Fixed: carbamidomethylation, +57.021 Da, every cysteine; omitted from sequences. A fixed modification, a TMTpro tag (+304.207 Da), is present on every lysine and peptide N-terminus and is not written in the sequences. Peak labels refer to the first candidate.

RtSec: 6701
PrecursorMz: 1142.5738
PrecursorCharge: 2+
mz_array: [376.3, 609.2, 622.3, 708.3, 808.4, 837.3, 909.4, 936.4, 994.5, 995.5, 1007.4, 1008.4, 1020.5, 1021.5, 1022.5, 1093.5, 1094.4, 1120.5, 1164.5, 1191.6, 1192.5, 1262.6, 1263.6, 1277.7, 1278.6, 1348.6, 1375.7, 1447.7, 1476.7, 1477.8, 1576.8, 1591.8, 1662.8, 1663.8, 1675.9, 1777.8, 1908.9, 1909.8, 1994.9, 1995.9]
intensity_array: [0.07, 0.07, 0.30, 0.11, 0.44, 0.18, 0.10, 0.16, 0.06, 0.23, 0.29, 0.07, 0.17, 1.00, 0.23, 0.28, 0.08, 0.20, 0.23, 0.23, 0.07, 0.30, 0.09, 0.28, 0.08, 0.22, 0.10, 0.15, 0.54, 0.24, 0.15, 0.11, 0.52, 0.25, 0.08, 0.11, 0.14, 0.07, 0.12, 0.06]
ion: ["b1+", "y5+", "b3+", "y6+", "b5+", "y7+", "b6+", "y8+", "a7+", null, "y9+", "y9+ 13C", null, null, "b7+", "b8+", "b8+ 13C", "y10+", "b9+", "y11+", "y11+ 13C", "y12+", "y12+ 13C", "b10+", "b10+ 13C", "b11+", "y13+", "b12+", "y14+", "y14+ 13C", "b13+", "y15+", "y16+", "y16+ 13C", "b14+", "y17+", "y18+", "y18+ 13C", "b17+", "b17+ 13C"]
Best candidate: AMDADTLAALAVEVFGDDR (confidence 99%)
PTMs: only the fixed ones | Molecular formula: C92[13C]7H159N23[15N]2O34S | Bonds covered: 15 of 18 | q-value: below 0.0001 | From protein: Dihydrofolate synthase/folylpolyglutamate synthase (KY5_2728c, A0A291Q898) | Residues: 454-472 | Order not fixed by the main ion series: F15-D17, D18-R19

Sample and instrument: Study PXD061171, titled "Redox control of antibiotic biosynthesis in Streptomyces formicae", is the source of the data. The sample is from Streptomyces formicae. Sample conditions: material: whole-cell biomass; medium: SFM agar; time: 5 days growth. Protease used: trypsin. Measured on Orbitrap Eclipse (CID). Expect fragment mass errors of up to 0.5 m/z.